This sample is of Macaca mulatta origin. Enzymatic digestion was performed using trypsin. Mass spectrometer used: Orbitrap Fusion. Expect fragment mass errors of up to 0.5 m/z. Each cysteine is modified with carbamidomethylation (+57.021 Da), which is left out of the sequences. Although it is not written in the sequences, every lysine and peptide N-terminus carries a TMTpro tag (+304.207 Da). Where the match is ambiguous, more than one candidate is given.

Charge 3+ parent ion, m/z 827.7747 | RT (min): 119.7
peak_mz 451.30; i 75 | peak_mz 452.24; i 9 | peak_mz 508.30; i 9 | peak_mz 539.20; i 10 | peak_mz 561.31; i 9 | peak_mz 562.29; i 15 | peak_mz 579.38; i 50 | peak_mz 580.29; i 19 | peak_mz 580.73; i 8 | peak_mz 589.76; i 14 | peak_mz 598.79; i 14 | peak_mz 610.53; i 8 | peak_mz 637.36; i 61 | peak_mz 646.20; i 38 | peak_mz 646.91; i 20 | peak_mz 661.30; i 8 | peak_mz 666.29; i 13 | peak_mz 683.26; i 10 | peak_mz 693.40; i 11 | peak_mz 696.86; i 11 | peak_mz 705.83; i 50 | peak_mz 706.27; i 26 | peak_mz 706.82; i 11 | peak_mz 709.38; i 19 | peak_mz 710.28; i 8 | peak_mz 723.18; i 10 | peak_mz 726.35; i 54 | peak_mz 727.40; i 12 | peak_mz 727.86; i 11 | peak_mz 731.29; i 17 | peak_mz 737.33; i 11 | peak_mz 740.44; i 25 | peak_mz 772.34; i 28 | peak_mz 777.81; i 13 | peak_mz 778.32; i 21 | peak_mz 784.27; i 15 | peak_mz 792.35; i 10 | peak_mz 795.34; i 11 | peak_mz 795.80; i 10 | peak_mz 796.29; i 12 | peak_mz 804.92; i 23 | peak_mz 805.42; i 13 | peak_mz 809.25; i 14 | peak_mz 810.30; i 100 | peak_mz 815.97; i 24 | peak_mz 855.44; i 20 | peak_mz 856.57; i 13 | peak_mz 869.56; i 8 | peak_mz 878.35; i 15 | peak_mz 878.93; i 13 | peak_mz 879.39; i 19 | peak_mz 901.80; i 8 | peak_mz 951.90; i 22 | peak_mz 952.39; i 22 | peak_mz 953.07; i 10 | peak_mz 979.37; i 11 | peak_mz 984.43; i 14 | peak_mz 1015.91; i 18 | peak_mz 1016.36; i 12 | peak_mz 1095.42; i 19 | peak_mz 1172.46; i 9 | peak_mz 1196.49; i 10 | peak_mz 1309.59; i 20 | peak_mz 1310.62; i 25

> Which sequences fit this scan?
FQELGSETLTSEEFQK
Confidence: 99%

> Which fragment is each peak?
451.30  y1
561.31  y2-18
562.29  b2-18 or y2-17
579.38  y2
598.79  b8^2
646.20  b9-18^2
705.83  b10^2
709.38  b3
710.28  b3 M+1
726.35  y3
727.40  y3 M+1
855.44  y4
856.57  y4 M+1
869.56  b13-18^2
879.39  b5
951.90  b14^2 or y14^2
984.43  y5
1015.91  b15^2 or y15^2
1095.42  b7
1172.46  y7
1196.49  b8
1309.59  b9

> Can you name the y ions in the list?
y1, y2, y3, y4, y5 and y7.

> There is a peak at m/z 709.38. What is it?
The ion b3 accounts for m/z 709.38: the first 3 residues (FQE), charge 1+.